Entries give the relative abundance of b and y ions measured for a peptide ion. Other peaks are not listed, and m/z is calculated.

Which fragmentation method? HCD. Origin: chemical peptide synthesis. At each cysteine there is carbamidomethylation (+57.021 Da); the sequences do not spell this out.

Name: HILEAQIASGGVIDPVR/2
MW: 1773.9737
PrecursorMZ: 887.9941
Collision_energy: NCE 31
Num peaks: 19
175.119 18 y1
251.150 90 b2
364.234 19 b3
371.240 100 y3
493.277 20 b4
564.314 25 b5
692.373 38 b6
805.457 30 b7
812.462 23 y8
876.494 20 b8
899.495 34 y9
970.532 68 y10
1083.616 37 y11
1176.637 6 b12
1211.674 40 y12
1282.711 36 y13
1404.748 16 b14
1411.754 36 y14
1524.838 84 y15

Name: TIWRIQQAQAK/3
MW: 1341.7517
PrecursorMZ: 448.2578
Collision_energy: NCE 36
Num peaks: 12
147.113 97 y1
215.139 26 b2
218.150 85 y2
346.208 12 y3
417.246 20 y4
471.778 14 y8²⁺
545.304 8 y5
557.319 10 b4
564.817 100 y9²⁺
621.359 8 y10²⁺
673.363 4 y6
786.447 11 y7

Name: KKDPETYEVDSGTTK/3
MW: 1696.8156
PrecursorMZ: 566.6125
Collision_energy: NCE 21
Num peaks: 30
129.102 6 b2²⁺
147.113 7 y1
248.160 6 y2
299.663 7 b5²⁺
350.187 19 b6²⁺
354.182 20 y7²⁺
372.224 9 b3
406.230 6 y4
418.703 5 y8²⁺
431.719 58 b7²⁺
493.262 30 y5
496.240 100 b8²⁺
500.235 36 y9²⁺
545.774 74 b9²⁺
550.759 7 y10²⁺
598.320 15 b5
603.288 32 b10²⁺
608.289 98 y6
646.804 9 b11²⁺
663.807 26 y12²⁺
699.367 20 b6
707.357 94 y7
721.320 5 y13²⁺
725.838 4 b13²⁺
776.362 8 b14²⁺
785.368 9 y14²⁺
836.400 65 y8
862.430 14 b7
991.473 12 b8
999.463 15 y9

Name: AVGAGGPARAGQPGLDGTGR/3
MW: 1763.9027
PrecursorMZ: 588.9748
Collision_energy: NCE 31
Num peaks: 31
171.113 13 b2
175.119 1 y1
228.134 12 b3
299.171 3 b4
333.188 1 y3
356.193 1 b5
386.701 12 y8²⁺
390.210 11 y4
413.214 1 b6
433.236 1 b11²⁺
497.265 1 b12²⁺
505.237 4 y5
545.791 1 b13²⁺
574.302 1 b14²⁺
581.304 1 b8
592.810 1 y12²⁺
618.321 2 y6
628.329 1 y13²⁺
675.342 3 y7
676.855 11 y14²⁺
705.366 11 y15²⁺
733.877 44 y16²⁺
767.392 1 b18²⁺
769.395 10 y17²⁺
772.395 12 y8
797.906 100 y18²⁺
847.440 1 y19²⁺
865.464 1 b11
957.475 1 y10
993.522 4 b12
1028.512 1 y11

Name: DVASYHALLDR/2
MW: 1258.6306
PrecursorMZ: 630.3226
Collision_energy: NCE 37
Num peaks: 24
175.119 67 y1
215.103 100 b2
286.140 33 b3
290.146 10 y2
337.151 1 b6²⁺
362.709 66 y6²⁺
373.172 11 b4
403.230 15 y3
444.240 11 y7²⁺
487.756 13 y8²⁺
516.314 31 y4
523.275 19 y9²⁺
536.235 1 b5
572.809 3 y10²⁺
587.351 75 y5
673.294 4 b6
724.410 53 y6
744.331 4 b7
857.415 1 b8
887.473 20 y7
970.499 1 b9
974.505 29 y8
1045.542 30 y9
1085.526 1 b10